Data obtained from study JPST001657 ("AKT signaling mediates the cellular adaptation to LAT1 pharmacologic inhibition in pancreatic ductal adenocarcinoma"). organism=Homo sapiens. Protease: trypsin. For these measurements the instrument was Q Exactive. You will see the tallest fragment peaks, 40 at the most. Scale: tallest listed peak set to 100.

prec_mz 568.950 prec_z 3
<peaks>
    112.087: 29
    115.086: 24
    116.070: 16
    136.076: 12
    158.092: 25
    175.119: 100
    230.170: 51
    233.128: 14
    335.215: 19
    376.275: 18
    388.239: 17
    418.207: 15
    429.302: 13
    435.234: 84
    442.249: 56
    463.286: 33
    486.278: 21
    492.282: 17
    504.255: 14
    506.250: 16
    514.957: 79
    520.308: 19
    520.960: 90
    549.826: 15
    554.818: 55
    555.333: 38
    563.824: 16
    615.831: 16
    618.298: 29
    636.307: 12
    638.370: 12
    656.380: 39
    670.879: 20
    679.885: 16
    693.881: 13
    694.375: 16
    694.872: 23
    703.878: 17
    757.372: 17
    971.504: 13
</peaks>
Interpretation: [+229.1629]-M[+15.9949]EITIRNS[+79.9663]PYR
Estimated probability: 0.55
Close rivals: [+229.1629]-M[+15.9949]EIT[+79.9663]IRNSPYR (prob. 0.45)
Observed mass: 1703.828 Da
What each peak is (top candidate):
immonium R-NH3 112.09
immonium Y 136.08
y(1)-NH3 158.09
y(1) 175.12
cleaved tag 230.17
y(3)-NH3 418.21
y(3) 435.23
b(2)-CH4SO 442.25
b(6)-H2O 2+ 486.28
y(4)-H3PO4 504.26
b(2) 506.25
b(3)-CH4SO 555.33
y(10)-H3PO4 2+ 615.83
y(5)-H3PO4 618.30
b(4)-CH4SO 656.38